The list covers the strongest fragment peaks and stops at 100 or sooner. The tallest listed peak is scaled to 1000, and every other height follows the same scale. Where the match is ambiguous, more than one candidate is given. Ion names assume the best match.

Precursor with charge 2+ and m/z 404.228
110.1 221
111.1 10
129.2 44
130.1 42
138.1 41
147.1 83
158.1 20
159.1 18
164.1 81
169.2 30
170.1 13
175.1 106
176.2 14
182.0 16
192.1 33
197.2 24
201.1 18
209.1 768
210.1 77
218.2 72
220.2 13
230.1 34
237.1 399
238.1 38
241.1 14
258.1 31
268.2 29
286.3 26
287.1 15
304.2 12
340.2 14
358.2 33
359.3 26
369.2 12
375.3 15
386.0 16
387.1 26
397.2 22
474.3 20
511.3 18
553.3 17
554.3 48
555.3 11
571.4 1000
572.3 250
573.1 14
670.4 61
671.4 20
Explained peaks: y1 at 175.1 | a2 at 209.1 | b2 at 237.1 | y3-NH3 at 358.2 | y5-NH3 at 554.3 | y5-NH3 M+1 at 555.3 | y5 at 571.4 | y5 M+1 at 572.3 | y6 at 670.4 | y6 M+1 at 671.4
Putative IDs:
  HVPVAER, high, 99%
Elemental formula: C35H58N12O10 | Theoretical neutral mass: 806.4399 Da | Cleavages seen: 3 of 6 | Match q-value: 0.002 | From protein: Desulfoferrodoxin (Ccel_3474, B8I299) | Position in protein: 49-55 | Measured neutral mass: 806.441 Da

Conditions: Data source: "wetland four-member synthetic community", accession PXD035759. Recorded for this sample: organism: Ruminiclostridium cellulolyticum + Desulfovibrio vulgaris + Methanospirillum hungatei + Methanosaeta concilii; strain: H10 + Hildenborough + JF-1 + GP6; material: cells (quad-culture cell pellet); medium: modified VM medium with 10 g/L cellulose. The protein sample was treated with trypsin for digestion. Instrument: LTQ Orbitrap Elite, HCD. Fragment masses are of low resolution, good to about 0.5 m/z.